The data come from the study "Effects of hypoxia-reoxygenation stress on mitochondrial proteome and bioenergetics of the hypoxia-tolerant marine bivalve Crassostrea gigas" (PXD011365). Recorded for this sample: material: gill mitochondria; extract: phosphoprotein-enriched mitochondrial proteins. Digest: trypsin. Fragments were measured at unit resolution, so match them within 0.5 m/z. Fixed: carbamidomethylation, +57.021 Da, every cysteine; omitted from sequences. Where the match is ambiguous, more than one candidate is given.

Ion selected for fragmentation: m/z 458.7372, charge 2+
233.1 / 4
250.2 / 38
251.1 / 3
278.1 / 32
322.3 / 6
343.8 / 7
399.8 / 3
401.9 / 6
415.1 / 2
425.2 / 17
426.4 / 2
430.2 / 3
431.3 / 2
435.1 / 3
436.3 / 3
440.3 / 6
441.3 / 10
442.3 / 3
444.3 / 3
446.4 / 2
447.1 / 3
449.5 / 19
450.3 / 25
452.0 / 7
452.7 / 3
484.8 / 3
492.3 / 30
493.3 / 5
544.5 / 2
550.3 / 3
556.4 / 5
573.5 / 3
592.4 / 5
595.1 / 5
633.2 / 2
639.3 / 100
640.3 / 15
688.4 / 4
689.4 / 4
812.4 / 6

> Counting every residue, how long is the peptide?
Peptide length = 7 residues.

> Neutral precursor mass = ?
A neutral mass of 915.460 Da follows from (m/z − 1.00728) × 2.

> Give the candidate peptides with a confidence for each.
NYFGIFR
Probability correct: 0.99

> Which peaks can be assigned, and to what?
ion	m/z
a(2)	250.2
b(2)	278.1
y(2)	322.3
b(3)	425.2
b(3) iso1	426.4
y(3)	435.1
precursor-H2O++	449.5
y(4)	492.3
y(4) iso1	493.3
b(5)	595.1
y(5)	639.3
y(5) iso1	640.3

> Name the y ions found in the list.
y2, y3, y4 and y5.

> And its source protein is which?
THD domain-containing protein (A0A8W8IJD5), residues 333 to 339; the same sequence is also encoded elsewhere (other genes: 7).

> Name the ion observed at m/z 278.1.
The peak at m/z 278.1 is assigned to b(2), which represents the first 2 residues (NY), charge 1+.

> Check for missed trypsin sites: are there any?
No.